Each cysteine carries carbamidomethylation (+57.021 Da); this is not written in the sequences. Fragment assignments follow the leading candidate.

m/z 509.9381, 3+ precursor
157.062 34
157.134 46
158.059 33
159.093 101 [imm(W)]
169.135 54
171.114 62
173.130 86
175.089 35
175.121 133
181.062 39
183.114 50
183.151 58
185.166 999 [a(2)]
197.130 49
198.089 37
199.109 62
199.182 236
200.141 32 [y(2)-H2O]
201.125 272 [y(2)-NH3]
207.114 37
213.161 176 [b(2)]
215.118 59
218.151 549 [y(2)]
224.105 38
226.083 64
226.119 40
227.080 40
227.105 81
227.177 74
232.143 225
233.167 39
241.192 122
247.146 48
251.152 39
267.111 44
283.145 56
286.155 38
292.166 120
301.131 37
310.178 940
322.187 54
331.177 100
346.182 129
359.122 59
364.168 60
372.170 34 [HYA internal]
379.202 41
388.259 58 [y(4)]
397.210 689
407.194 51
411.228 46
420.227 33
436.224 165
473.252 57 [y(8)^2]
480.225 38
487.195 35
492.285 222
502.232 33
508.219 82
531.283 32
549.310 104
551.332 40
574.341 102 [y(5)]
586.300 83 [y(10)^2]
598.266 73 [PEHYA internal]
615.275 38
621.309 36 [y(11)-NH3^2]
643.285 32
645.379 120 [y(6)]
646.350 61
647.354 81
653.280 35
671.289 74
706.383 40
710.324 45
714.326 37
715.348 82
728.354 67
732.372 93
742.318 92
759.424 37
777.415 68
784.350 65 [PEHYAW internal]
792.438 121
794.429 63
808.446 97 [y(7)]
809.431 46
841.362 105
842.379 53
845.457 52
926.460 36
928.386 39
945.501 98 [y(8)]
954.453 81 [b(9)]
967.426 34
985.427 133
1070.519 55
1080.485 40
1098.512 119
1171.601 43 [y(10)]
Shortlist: {"VIGSPEHYAWGIKA": "99%"}
Elemental formula: C72H106N18O19 | Monoisotopic mass: 1526.7882 Da | Precursor error: +2.8 ppm | Share of listed intensity explained: 31% | Bonds covered: 8 of 13 | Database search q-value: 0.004

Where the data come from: The analysed material came from Bombyx mori. Recorded for this sample: material: whole animal; time: egg, freshly laid (white); stage: egg. For digestion, trypsin was used. The spectra come from Orbitrap Exploris 480, and fragmentation was by HCD.